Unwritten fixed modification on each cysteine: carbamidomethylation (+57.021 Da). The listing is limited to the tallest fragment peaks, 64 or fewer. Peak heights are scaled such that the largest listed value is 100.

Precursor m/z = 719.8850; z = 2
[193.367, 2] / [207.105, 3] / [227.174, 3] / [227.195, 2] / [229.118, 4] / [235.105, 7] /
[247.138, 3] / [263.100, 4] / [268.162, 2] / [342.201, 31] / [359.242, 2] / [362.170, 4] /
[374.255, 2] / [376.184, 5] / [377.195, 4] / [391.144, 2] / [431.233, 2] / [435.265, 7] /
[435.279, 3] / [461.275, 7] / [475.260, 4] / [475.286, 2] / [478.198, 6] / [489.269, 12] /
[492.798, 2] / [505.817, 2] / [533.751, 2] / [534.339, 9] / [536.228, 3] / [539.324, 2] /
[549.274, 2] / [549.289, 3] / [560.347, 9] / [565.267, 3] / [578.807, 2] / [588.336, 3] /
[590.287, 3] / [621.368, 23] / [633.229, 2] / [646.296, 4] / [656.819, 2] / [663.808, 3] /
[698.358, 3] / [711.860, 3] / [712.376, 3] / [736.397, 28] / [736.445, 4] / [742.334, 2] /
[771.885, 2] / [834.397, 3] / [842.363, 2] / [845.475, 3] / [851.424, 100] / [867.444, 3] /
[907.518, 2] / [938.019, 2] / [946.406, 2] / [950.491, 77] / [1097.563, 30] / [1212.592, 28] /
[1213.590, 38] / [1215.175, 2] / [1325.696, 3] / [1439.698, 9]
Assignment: LLDFVDDSVFIR [very high, 99%]
Chemical formula: C67H103N15O20
Calculated monoisotopic mass: 1437.7504 Da
Precursor mass error: +3.5 ppm
Bonds covered: 8 of 11
Source protein: Alpha-1,4 glucan phosphorylase (LOC109107878, A0A8C2DIM4)
Location: 522-533
Observed mass: 1437.755 Da
Identified fragments: 435.265 [y3+], 534.339 [y4+], 621.368 [y5+], 736.397 [y6+], 851.424 [y7+], 950.491 [y8+], 1097.563 [y9+], 549.289 [y9++], 1212.592 [y10+], 227.174 [b2+], 342.201 [b3+], 489.269 [b4+], 588.336 [b5+], 834.397 [y7-NH3+], 461.275 [a4+], 560.347 [a5+], 229.118 [internal LD], 235.105 [internal DF-CO], 263.100 [internal DF], 362.170 [internal DFV], 376.184 [internal LDF], 1213.590 [y10+ iso1]

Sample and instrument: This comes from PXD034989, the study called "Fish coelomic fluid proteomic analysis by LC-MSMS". The protease used was trypsin. MS used: timsTOF Pro.